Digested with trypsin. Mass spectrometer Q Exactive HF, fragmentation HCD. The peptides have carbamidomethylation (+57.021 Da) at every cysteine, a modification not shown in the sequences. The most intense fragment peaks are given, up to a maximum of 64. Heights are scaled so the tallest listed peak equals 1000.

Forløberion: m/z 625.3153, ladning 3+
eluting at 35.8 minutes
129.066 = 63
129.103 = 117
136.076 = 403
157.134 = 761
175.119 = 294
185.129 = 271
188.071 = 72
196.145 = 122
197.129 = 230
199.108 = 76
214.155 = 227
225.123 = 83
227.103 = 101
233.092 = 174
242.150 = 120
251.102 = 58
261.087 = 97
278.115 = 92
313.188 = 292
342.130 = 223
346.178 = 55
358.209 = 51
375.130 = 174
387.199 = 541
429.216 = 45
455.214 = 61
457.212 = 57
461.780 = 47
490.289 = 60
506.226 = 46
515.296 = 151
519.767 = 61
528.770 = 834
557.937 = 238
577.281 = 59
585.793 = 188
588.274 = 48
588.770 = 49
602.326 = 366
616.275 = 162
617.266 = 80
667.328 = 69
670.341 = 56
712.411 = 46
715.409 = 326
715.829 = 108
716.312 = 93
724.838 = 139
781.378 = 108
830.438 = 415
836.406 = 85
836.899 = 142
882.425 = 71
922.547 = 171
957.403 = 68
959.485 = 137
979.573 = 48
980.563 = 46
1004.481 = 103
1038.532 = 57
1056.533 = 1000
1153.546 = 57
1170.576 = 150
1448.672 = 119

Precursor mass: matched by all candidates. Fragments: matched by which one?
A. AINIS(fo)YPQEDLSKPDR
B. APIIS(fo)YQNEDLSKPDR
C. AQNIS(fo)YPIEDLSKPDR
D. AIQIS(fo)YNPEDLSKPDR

The answer is AIQIS(fo)YNPEDLSKPDR, option D. Ion types: b and y; matched: 9 for A, 8 for B, 8 for C and 18 for D.

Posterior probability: 0.90
Interpreted peaks:
- imm. Y, 136.076
- a2, 157.134
- y1, 175.119
- b2, 185.129
- internal-PE-CO, 199.108
- internal-IQ-CO, 214.155
- internal-PE, 227.103
- internal-IQ, 242.150
- internal-YN, 278.115
- b3, 313.188
- internal-PED, 342.130
- y6²⁺, 358.209
- y3, 387.199
- internal-PEDL, 455.214
- internal-IS(fo)YN, 506.226
- y4, 515.296
- y9-H2O²⁺, 519.767
- y9²⁺, 528.770
- y10-NH3²⁺, 577.281
- y10²⁺, 585.793
- y5, 602.326
- y11²⁺, 667.328
- internal-PEDLSK, 670.341
- y6, 715.409
- y12-H2O²⁺, 715.829
- y12²⁺, 724.838
- y13²⁺, 781.378
- y7, 830.438
- y14-H2O²⁺, 836.406
- y14-NH3²⁺, 836.899
- y8, 959.485
- y9-H2O, 1038.532
- y9, 1056.533
- y10-NH3, 1153.546
- y10, 1170.576
- y12, 1448.672